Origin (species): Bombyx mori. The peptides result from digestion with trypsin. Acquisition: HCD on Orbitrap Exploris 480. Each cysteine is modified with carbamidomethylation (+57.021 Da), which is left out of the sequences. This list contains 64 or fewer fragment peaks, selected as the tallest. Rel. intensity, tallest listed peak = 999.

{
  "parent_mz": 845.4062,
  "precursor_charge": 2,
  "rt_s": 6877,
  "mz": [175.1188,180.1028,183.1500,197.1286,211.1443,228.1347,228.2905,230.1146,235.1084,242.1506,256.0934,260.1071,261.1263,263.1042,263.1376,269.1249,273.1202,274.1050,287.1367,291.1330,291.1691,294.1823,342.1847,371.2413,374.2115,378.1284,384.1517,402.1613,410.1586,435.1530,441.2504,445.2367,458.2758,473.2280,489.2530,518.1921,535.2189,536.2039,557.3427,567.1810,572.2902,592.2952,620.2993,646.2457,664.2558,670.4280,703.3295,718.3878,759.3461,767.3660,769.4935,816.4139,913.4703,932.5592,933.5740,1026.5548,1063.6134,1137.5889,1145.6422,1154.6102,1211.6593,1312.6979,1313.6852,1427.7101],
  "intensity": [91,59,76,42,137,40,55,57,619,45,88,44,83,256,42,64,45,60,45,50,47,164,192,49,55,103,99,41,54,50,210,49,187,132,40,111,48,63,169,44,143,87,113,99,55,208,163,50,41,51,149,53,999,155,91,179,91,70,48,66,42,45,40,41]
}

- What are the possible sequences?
  DFDGTQIPIMMFFK
Chance of being right: 99%

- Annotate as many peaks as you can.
  183.1500 internal-IP-CO; 211.1443 internal-IP; 230.1146 internal-TQ; 235.1084 a2; 242.1506 internal-QI; 256.0934 internal-DGT-H2O; 263.1042 b2; 269.1249 internal-GTQ-H2O; 274.1050 internal-DGT; 287.1367 internal-GTQ; 294.1823 y2; 342.1847 internal-PIM; 378.1284 b3; 402.1613 internal-DGTQ; 410.1586 internal-MMF; 435.1530 b4; 441.2504 y3; 473.2280 internal-PIMM; 518.1921 b5-H2O; 536.2039 b5; 572.2902 y4; 620.2993 internal-PIMMF; 646.2457 b6-H2O; 664.2558 b6; 703.3295 y5; 767.3660 internal-PIMMFF; 816.4139 y6; 913.4703 y7; 1026.5548 y8; 1137.5889 y9-NH3; 1154.6102 y9; 1312.6979 y11; 1427.7101 y12
Probably mixed in: LM[Oxidation]LPLGTIGGLEMQMYVIVSPVR [z=3] - 175.1188 y1; 261.1263 b2; 371.2413 y3; 374.2115 b3; 458.2758 y4; 557.3427 y5; 670.4280 y6; 769.4935 y7; 932.5592 y8